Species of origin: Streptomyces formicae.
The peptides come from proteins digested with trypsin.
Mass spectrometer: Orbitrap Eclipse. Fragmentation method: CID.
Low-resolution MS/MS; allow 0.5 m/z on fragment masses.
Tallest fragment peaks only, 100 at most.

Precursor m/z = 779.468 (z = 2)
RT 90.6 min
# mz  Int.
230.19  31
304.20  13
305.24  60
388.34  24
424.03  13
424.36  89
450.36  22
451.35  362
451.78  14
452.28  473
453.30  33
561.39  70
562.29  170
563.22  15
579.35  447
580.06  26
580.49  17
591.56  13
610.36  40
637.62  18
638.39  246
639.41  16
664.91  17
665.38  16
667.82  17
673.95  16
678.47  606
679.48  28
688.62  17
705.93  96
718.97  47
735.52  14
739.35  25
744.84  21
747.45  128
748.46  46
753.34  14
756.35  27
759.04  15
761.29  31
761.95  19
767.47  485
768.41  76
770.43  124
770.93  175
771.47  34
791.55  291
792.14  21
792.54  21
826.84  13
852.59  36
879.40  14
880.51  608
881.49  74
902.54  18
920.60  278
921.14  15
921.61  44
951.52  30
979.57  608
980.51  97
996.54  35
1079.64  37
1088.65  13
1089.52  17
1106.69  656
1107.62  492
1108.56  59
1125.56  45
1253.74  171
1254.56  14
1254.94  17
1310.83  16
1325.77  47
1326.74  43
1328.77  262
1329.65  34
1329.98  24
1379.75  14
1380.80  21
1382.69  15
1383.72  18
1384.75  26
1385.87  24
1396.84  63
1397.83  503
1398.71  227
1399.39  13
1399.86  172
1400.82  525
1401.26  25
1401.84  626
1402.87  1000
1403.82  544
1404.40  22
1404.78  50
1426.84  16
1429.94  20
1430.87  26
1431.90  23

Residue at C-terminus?
Lysine, K.

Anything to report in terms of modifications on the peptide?
Yes. What should be reported: a TMTpro tag on the N-terminus and a TMTpro tag on K7.

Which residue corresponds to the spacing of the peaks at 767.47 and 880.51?
Subtraction gives 113.04, which matches the residue mass of leucine or isoleucine (L/I) (113.08).

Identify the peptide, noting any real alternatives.
(tmtpro)-FWEIVQK(tmtpro) (almost certain, 99%)

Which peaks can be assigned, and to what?
451.35 → y1
579.35 → y2
678.47 → y3
791.55 → y4
920.60 → y5
1106.69 → y6
452.28 → b1
638.39 → b2
767.47 → b3
880.51 → b4
979.57 → b5
561.39 → y2-H2O
562.29 → y2-NH3
424.36 → a1
610.36 → a2
739.35 → a3
852.59 → a4
1079.64 → a6
770.43 → prec-H2O^2
453.30 → b1 M+1
563.22 → y2-NH3 M+1
639.41 → b2 M+1
679.48 → y3 M+1
768.41 → b3 M+1
881.49 → b4 M+1
980.51 → b5 M+1

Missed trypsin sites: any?
Zero missed sites.